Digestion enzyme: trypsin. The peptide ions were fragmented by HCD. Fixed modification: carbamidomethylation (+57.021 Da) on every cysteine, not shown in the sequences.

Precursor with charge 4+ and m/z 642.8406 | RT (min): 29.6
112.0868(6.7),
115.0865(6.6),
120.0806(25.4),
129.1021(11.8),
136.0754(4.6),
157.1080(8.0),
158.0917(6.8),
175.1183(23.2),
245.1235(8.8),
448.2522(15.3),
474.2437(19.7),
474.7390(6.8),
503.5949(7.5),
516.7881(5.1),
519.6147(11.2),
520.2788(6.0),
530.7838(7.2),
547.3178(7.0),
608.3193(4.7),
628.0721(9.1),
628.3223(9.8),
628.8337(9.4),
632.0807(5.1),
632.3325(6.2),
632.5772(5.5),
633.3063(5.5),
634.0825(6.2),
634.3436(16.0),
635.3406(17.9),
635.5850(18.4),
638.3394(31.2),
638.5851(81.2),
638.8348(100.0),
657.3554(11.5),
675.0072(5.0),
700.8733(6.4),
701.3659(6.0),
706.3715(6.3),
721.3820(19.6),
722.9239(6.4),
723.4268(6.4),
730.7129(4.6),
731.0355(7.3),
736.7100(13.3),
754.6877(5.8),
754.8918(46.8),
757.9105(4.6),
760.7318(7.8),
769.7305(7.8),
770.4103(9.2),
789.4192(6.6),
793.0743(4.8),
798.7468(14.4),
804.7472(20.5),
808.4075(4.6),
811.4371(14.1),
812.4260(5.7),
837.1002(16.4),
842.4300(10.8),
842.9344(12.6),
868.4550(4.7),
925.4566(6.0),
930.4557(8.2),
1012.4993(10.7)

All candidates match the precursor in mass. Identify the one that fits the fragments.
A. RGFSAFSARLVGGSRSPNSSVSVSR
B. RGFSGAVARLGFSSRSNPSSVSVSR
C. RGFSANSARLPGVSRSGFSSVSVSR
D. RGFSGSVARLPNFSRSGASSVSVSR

The peptide is RGFSANSARLPGVSRSGFSSVSVSR (C).

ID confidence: 99%
Fragment ions: 638.83 is p-17(4+) M+1, 638.59 is p-17(4+), 754.89 is y15(2+), 638.34 is p-18(4+), 120.08 is imm F, 175.12 is y1, 804.75 is y24(3+), 474.24 is b9(2+), 721.38 is y7, 634.34 is y6, 448.25 is y4, 798.75 is b24(3+), 811.44 is y16(2+), 736.71 is b22(3+), 842.93 is b17-17(2+) M+1, 657.36 is b13(2+), 519.61 is b15(3+), 842.43 is b17-17(2+), 1012.50 is y10, 628.32 is y12(2+), 770.41 is b15-17(2+), 245.12 is y2-17, 930.46 is b9-17, 157.11 is y1-18, 769.73 is b23(3+), 503.59 is y15(3+), 530.78 is b10(2+), 547.32 is y5, 158.09 is y1-17, 112.09 is imm R-17, 700.87 is b14(2+), 706.37 is y14(2+), 925.46 is y9, 633.31 is b6, 868.46 is y8